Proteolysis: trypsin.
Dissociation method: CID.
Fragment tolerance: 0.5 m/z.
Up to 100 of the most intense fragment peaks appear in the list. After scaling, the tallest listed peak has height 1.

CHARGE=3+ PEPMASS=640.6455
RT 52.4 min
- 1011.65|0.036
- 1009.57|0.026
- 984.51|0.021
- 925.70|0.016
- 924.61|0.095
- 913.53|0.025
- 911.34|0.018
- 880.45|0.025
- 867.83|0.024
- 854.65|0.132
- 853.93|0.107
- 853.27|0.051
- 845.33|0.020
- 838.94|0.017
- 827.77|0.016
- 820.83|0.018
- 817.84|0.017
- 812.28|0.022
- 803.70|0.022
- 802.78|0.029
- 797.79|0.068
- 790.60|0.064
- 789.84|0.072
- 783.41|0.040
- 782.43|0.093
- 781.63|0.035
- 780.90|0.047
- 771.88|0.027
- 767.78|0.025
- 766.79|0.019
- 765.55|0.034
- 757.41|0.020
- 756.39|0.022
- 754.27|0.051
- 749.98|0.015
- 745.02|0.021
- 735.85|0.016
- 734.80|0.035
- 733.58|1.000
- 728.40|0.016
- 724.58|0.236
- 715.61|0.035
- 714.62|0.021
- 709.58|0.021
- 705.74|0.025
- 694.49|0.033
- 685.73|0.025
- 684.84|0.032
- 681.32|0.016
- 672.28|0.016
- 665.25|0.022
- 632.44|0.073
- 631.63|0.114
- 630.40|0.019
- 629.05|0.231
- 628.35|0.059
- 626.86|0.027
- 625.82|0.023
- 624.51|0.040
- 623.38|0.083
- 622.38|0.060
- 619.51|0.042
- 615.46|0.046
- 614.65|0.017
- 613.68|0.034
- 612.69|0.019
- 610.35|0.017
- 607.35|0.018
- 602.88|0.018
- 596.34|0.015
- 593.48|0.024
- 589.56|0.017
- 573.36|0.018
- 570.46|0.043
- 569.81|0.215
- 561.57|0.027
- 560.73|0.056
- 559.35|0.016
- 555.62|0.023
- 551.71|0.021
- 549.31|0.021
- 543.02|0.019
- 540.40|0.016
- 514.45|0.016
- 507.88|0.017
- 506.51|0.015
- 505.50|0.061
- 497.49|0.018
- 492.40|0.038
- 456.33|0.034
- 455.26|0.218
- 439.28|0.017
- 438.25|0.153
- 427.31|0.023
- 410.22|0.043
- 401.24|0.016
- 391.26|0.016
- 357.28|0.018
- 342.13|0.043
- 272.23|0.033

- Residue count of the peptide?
  18 residues.

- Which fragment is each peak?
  [(694.49, "y6"), (1009.57, "y9"), (569.81, "y10++"), (733.58, "y13++"), (342.13, "b4"), (455.26, "b5"), (782.43, "b8"), (724.58, "y13-H2O++"), (438.25, "b5-NH3"), (439.28, "b5-NH3 isotope"), (783.41, "b8 isotope")]

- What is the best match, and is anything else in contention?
  GGNILPMVEPAM(+15.99)TTTESR - 99%

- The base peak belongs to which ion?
  Identity of m/z 733.58: y13++ - the last 13 residues (PMVEPAMTTTESR), charge 2+.

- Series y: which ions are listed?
  y6, y9, y10 and y13.

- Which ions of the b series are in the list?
  b4, b5 and b8.

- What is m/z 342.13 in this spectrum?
  The ion at m/z 342.13 is b4, corresponding to the first 4 residues (GGNI), charge 1+.